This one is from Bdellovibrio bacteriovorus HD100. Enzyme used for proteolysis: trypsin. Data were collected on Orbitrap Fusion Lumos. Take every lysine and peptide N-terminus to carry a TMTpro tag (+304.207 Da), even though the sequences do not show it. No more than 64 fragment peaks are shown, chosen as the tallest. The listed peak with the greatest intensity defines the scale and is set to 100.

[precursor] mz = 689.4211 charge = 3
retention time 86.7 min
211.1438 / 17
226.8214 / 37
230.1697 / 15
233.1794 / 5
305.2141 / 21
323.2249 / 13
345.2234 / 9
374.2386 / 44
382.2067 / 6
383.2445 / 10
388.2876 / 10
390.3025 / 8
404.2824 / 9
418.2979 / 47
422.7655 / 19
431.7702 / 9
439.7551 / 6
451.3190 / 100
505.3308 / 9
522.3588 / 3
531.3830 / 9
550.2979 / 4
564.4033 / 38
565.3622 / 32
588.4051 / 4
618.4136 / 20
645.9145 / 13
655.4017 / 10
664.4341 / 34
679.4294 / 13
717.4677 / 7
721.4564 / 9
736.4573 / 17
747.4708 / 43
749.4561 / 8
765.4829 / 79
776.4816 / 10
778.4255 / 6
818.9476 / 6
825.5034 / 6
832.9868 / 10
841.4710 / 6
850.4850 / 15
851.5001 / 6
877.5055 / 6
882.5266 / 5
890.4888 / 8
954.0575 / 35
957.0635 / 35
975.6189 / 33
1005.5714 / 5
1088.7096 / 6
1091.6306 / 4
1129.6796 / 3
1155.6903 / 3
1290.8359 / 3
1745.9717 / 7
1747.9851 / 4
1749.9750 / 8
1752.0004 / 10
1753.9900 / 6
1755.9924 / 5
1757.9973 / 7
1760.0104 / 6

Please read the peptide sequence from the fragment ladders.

Taking the precursor at m/z 689.4211 with its charge of 3+, we get a neutral mass of 2065.241 Da.

y series, C-terminal end first, starting from the mass of water plus a proton (19.018):
y1 451.3190: +432.3012 = K(+304.21)
y2 564.4033: +113.0843 = L/I
y3 679.4294: +115.0261 = D
y4 736.4573: +57.0279 = G
y 1091.6306: +355.1733 = unidentified residues
Delta (MH+ - last y): 974.62 = unidentified residues

Beginning at a proton (1.007), read the b ions from the N-terminus:
b1 418.2979: +417.2906 = L/I with the terminal +304.21
b2 565.3622: +147.0643 = F
b3 664.4341: +99.0719 = V
b4 765.4829: +101.0488 = T
b6 975.6189: +210.1360 = possibly L/I + P (order not shown)
b7 1088.7096: +113.0907 = L/I

Joining the ladders at b 1088.7096 and y 736.4573: 242.09 = possibly N + Q (order not shown)

From these steps alone: LFVT<gap 210.1360>L<gap 242.09>GDLK. Mass does not tell L from I, so L stands for either.

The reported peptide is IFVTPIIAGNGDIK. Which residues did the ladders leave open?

The gap of 210.1360 is PI, calculated 210.137.
The gap of 242.09 is AGN, calculated 242.102.
The peptide's calculated mass is 2065.243 Da.

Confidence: very strong, 99%
Fragment annotation: y(1) = 451.3190, y(2) = 564.4033, y(3) = 679.4294, y(4) = 736.4573, y(8) = 1091.6306, b(1) = 418.2979, b(2) = 565.3622, b(3) = 664.4341, b(4) = 765.4829, b(6) = 975.6189, b(7) = 1088.7096, y(6)-NH3 = 890.4888, b(4)-H2O = 747.4708, a(1) = 390.3025, int. PI = 211.1438, cleaved tag = 305.2141